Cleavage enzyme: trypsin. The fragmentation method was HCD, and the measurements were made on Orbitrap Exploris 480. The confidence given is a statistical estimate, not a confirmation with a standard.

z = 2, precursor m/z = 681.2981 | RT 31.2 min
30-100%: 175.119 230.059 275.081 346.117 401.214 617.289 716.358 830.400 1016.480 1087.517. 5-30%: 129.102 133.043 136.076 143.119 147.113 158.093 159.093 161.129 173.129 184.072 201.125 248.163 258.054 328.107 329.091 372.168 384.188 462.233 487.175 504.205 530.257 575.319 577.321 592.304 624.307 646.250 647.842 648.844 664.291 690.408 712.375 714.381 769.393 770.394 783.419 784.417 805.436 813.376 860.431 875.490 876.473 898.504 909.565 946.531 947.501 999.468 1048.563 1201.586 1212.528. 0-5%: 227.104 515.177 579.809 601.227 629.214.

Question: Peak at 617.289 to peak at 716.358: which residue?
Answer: The separation is 99.069, consistent with valine (V) at residue mass 99.068.

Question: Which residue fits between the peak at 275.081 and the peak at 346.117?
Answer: The spacing comes out at 71.036. That corresponds to alanine (A), residue mass 71.037.

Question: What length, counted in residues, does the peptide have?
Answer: Length: 11 residues.

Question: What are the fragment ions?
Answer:
y1 175.119
y3 401.214
y4 530.257
y5 617.289
y6 716.358
y7 830.400
y8 1016.480
y9 1087.517
b2 275.081
b3 346.117
y1-NH3 158.093
y3-NH3 384.188
y7-NH3 813.376
b2-NH3 258.054
b3-H2O 328.107
b3-NH3 329.091
b5-NH3 629.214
a1 133.043
int EP 227.104
int NAW 372.168
imm. W 159.093

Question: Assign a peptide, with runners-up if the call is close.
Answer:
  C(+57.02)NAWNVSEPER - very high

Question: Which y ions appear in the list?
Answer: y1, y3, y4, y5, y6, y7, y8 and y9.

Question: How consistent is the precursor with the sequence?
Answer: That is an error of -1.0 ppm, since the calculated m/z is 681.2988.

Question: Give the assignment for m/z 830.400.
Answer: The ion at m/z 830.400 is y7, corresponding to the last 7 residues (NVSEPER), charge 1+.

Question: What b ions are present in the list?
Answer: b2 and b3.